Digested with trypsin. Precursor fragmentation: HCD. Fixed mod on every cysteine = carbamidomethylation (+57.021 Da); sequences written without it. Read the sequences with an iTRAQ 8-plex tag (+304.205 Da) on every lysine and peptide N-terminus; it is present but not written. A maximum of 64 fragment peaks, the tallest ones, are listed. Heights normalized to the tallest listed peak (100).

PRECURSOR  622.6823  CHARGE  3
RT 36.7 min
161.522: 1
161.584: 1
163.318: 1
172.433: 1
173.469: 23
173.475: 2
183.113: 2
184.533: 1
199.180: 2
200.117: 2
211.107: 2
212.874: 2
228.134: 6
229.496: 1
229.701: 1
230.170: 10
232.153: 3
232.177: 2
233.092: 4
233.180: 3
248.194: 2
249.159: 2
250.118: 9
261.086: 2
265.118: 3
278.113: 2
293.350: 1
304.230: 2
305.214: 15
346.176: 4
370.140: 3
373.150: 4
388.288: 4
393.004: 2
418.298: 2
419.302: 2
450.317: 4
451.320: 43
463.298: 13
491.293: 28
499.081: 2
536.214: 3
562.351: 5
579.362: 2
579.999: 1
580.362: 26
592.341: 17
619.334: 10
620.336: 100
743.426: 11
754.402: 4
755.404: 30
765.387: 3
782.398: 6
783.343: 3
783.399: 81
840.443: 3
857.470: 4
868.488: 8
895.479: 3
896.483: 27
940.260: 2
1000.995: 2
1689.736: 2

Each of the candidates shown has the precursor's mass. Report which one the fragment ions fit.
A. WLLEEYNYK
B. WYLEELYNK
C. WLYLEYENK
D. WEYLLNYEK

Select D (WEYLLNYEK). Matching b and y ions: 2 for A, 3 for B, 3 for C and 8 for D.

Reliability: 0.99
What each peak is: 620.336: b2; 783.399: b3; 451.320: y1; 755.404: a3; 491.293: b1; 896.483: b4; 580.362: y2; 592.341: a2; 305.214: cleaved tag; 463.298: a1; 743.426: y3; 250.118: NY-28 internal; 868.488: a4; 228.134: LN internal; 562.351: y2-18; 857.470: y4; 840.443: y4-17; 765.387: b3-18; 278.113: NY internal